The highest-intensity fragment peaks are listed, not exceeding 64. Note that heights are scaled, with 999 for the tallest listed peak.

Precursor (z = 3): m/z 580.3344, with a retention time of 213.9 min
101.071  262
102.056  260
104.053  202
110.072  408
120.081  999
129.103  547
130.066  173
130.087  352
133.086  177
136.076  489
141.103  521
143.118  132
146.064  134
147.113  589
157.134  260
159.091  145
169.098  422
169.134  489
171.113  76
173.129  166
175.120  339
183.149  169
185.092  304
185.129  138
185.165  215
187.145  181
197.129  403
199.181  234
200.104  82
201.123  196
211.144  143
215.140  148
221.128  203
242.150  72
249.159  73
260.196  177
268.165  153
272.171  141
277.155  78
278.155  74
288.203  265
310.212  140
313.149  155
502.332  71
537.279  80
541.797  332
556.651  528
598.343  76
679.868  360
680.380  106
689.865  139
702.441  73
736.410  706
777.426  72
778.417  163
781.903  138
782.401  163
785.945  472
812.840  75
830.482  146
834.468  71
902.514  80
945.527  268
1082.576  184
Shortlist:
  APVLYLHDQLSELLK	near certain
PTMs: none; Elemental formula: C81H131N19O23; Precursor mass error: +8.5 ppm; Bond coverage: 12 of 14; Observed mass: 1737.981 Da; Order not shown by the fragments: D8-Q9, L10-S11
Identified fragments: y1 at 147.113, y2 at 260.196, y3(2+) at 187.145, y4 at 502.332, y6 at 702.441, y8 at 945.527, y9 at 1082.576, y9(2+) at 541.797, y10(2+) at 598.343, y11(2+) at 679.868, y12(2+) at 736.410, y13(2+) at 785.945, y14(2+) at 834.468, y14(3+) at 556.651, b2 at 169.098, b3 at 268.165, y1-18 at 129.103, y1-17 at 130.087, y13-17(2+) at 777.426, a2 at 141.103, internal PV-28 at 169.134, internal LS-28 at 173.129, internal PV at 197.129, internal LS at 201.123, internal QL at 242.150, internal LY-28 at 249.159, internal LY at 277.155, internal PVL at 310.212, imm(Q) at 101.071, imm(E) at 102.056, imm(H) at 110.072, imm(Y) at 136.076

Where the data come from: Species of origin: Homo sapiens. Conditions of this sample: material: cell line; strain: IGROV1CP. The digestion used trypsin. Note that fragmentation was by HCD.